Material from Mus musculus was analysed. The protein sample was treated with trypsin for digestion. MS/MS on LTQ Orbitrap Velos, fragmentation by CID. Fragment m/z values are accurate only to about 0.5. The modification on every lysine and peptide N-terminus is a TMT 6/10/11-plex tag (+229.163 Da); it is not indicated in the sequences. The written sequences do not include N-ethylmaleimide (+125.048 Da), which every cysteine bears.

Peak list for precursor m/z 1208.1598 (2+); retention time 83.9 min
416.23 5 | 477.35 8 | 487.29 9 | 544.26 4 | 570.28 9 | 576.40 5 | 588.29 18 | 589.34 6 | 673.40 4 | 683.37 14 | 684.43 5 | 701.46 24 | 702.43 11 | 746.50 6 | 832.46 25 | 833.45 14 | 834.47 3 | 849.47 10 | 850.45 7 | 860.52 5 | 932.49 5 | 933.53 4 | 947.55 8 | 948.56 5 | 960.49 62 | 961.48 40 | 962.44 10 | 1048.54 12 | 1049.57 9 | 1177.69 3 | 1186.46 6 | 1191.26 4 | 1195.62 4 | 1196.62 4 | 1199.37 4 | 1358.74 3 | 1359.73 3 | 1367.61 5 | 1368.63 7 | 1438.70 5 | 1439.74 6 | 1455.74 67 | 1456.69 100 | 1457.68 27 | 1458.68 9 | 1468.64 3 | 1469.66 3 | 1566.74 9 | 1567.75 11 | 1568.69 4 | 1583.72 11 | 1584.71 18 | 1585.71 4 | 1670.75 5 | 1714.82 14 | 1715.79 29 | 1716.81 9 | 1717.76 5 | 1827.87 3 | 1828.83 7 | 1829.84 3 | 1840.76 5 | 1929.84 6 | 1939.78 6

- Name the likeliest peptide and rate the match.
  DAATIMQPYFTSNGLVTK 99%

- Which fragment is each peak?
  {"b2": 416.23, "y2": 477.35, "b3": 487.29, "b4-H2O": 570.28, "y3": 576.40, "b4": 588.29, "b4 M+1": 589.34, "a5": 673.40, "b5-H2O": 683.37, "b5-H2O M+1": 684.43, "b5": 701.46, "b5 M+1": 702.43, "y5": 746.50, "b6": 832.46, "b6 M+1": 833.45, "y6": 860.52, "a7": 932.49, "y7": 947.55, "y7 M+1": 948.56, "b7": 960.49, "b7 M+1": 961.48, "y8": 1048.54, "y8 M+1": 1049.57, "y9-H2O": 1177.69, "y9": 1195.62, "y9 M+1": 1196.62, "y10": 1358.74, "y10 M+1": 1359.73, "b10": 1367.61, "y11-NH3": 1438.70, "y11": 1455.74, "b11": 1468.64, "b11 M+1": 1469.66, "y12-NH3": 1566.74, "y12-NH3 M+1": 1567.75, "y12": 1583.72, "y13": 1714.82, "y14": 1827.87}